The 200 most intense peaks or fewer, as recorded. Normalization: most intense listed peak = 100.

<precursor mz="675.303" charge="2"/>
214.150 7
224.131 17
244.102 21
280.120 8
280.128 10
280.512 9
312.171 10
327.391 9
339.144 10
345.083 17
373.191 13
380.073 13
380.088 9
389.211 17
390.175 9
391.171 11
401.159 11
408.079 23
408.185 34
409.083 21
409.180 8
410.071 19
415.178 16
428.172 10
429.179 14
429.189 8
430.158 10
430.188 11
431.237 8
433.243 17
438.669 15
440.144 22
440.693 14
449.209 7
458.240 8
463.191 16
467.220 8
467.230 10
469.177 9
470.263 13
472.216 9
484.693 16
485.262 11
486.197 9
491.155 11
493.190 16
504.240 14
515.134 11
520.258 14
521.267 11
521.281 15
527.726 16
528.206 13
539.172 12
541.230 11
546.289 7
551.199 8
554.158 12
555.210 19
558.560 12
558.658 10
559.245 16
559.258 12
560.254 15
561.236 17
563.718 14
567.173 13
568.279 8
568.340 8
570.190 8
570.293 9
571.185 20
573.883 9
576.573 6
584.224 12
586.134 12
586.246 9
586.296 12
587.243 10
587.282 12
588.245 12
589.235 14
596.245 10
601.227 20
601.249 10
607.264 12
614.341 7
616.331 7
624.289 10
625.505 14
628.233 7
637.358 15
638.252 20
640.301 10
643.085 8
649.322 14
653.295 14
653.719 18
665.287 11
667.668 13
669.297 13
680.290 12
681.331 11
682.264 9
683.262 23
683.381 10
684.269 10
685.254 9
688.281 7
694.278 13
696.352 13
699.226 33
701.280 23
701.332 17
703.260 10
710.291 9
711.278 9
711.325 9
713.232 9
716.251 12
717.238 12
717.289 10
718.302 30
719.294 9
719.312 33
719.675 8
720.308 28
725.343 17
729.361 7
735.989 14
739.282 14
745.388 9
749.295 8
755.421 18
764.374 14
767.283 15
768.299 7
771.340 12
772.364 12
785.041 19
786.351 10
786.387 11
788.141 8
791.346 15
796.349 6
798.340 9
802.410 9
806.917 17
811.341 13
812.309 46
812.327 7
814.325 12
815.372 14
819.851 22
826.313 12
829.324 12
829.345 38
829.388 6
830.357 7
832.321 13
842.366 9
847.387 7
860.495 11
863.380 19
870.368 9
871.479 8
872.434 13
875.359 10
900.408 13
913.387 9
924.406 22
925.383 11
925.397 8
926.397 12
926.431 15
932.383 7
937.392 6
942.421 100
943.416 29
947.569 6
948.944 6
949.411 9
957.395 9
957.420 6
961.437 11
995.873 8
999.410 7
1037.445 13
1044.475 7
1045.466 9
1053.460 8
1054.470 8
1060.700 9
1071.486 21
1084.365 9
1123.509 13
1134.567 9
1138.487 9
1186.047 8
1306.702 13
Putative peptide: LDDGWNQIQFN, probability 0.30
Peak assignments: 280.128 = y2, 390.175 = y3-18, 401.159 = b4, 408.185 = y3, 504.240 = y4-17, 521.281 = y4, 559.245 = a5, 587.243 = b5, 649.322 = y5, 683.262 = b6-18, 684.269 = b6-18 13C, 701.280 = b6, 811.341 = b7-18, 812.309 = b7-17, 829.345 = b7, 924.406 = b8-18, 925.397 = b8-17, 942.421 = b8, 1053.460 = b9-17, 1054.470 = b9-17 13C

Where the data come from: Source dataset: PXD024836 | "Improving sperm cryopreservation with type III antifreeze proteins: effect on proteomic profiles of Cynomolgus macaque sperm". Recorded for this sample: organism: Macaca fascicularis; material: sperm. The proteins underwent trypsin digestion. Measurements were performed with timsTOF Pro as the instrument.